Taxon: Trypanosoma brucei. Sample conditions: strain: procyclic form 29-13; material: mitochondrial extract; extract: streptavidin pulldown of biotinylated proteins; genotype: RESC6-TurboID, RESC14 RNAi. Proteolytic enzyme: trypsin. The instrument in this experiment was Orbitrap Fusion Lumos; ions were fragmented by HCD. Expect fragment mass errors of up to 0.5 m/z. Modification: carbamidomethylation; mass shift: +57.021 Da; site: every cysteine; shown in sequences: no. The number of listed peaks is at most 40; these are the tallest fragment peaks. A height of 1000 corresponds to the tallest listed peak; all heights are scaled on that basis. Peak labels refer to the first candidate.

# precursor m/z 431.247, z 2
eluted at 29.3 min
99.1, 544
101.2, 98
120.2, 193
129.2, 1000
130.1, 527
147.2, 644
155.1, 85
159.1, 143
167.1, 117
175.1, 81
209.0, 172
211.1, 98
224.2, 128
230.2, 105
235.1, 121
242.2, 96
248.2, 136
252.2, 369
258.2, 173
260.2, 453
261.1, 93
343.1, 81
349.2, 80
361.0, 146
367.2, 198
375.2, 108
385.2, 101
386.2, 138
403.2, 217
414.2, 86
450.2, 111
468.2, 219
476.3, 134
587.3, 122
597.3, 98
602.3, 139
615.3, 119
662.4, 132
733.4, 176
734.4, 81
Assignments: 147.2 -> y1+ | 260.2 -> y2+ | 375.2 -> y3+ | 476.3 -> y4+ | 662.4 -> y5+ | 733.4 -> y6+ | 367.2 -> y6++ | 386.2 -> b3+ | 602.3 -> b5+ | 129.2 -> y1-H2O+ | 242.2 -> y2-H2O+ | 349.2 -> b6-H2O++ | 101.2 -> a1+ | 159.1 -> imm. W | 734.4 -> y6+ isotope
Top candidate: KAWTDLK
Chance of being right: 99%
Modified residues: none
Elemental formula: C40H64N10O11
Theoretical neutral mass: 860.4756 Da
Bond coverage: 6 of 6
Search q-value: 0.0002
Protein match: phosphoenolpyruvate carboxykinase (ATP) (28H13.455, Q586V2)
Species: Trypanosoma brucei
Observed mass: 860.479 Da